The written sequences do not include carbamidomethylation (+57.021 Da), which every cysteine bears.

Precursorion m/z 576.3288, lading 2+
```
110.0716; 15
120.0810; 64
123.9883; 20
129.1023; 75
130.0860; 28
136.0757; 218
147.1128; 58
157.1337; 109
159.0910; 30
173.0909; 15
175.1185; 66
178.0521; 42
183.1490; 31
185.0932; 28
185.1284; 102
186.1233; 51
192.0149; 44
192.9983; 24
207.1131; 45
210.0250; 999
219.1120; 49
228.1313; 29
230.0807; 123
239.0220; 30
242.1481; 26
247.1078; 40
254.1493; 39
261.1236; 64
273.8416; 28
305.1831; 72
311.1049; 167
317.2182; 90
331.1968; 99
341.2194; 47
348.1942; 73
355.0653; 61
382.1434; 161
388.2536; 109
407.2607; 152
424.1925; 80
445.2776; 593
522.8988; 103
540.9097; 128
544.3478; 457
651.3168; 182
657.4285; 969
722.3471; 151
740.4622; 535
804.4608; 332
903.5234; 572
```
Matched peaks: 147.11 is y1; 317.22 is y3; 388.25 is y4; 445.28 is y5; 544.35 is y6; 657.43 is y7; 804.46 is y8; 185.13 is b2; 348.19 is b3; 129.10 is y1-H2O; 130.09 is y1-NH3; 186.12 is y2-H2O; 740.46 is y8-CH4SO; 903.52 is y9-CH4SO; 157.13 is a2; 242.15 is int(GAL); 311.10 is int(YM[+15.9949]); 341.22 is int(IVGA); 382.14 is int(AYM[+15.9949]); 424.19 is int(YM[+15.9949]I); 136.08 is imm. Y
Interpretation: IAYM[+15.9949]IVGALGK, probability 0.99
PTMs: oxidation on M4
Formula: C53H90N12O14S
Error: +0.9 ppm
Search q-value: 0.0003

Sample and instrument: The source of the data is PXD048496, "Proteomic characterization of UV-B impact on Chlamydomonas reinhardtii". Sample species: Chlamydomonas reinhardtii. Conditions of this sample: material: cells, membrane-enriched pellet; treatment: control (UV-B blocked); time: 16 h; medium: High Salt Medium. Cleavage enzyme: trypsin. Tandem mass spectra were obtained on Q Exactive HF.